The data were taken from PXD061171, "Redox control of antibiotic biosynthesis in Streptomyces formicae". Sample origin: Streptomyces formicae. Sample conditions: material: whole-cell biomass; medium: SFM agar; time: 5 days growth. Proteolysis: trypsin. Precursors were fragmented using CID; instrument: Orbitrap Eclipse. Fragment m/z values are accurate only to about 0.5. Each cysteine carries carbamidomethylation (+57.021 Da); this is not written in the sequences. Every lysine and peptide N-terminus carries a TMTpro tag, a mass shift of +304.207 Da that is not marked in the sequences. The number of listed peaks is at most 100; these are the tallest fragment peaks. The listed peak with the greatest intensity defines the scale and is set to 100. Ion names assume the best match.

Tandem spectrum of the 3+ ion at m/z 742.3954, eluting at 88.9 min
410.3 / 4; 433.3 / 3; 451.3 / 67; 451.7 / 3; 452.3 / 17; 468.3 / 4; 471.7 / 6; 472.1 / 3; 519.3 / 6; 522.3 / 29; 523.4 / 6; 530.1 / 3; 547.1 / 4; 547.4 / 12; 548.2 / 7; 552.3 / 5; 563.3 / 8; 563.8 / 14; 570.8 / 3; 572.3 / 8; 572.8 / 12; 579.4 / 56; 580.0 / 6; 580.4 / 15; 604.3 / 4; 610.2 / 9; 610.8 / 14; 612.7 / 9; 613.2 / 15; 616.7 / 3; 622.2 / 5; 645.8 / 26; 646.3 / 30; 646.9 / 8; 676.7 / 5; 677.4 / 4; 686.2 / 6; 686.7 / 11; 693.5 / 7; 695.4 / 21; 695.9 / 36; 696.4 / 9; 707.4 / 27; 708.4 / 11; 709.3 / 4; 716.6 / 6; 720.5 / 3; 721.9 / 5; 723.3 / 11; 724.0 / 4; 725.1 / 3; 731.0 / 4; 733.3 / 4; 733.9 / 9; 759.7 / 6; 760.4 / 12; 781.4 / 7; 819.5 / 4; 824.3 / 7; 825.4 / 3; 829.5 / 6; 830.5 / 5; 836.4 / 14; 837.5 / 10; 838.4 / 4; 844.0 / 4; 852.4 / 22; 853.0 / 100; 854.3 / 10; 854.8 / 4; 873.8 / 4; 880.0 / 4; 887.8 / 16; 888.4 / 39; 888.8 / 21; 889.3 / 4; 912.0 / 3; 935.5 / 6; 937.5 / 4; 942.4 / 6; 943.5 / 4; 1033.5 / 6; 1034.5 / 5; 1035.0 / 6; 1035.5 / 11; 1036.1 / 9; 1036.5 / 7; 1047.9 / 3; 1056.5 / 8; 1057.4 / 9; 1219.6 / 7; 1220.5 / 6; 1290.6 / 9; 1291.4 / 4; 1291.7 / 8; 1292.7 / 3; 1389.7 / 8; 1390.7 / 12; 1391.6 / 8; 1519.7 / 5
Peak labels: 451.3: y1 +K, 522.3: y2 +A, 579.4: y3 +G, 707.4: y4 +Q, 836.4: y5 +E, 935.5: y6 +V, 1056.5: b7, 1219.6: b8 +Y, 610.8: b8^2, 1290.6: b9 +A, 646.3: b9^2, 1389.7: b10 +V, 695.4: b10^2, 852.4: b13^2 +EQG, 888.4: b14^2 +A, 433.3: y1-18, 819.5: y5-17, 523.4: y2 M+1, 708.4: y4 M+1, 1220.5: b8 M+1
Best match: FFDGLGDYAVEQGAK, 0.99
Formula: C90[13C]14H155N19[15N]4O30 | Calculated mass: 2224.1661 Da | Bonds covered: 8 of 14 | Source protein: Aspartate--tRNA ligase (aspS, A0A291QBJ1) | Residues: 334-348 | Order not shown by the fragments: F1-D7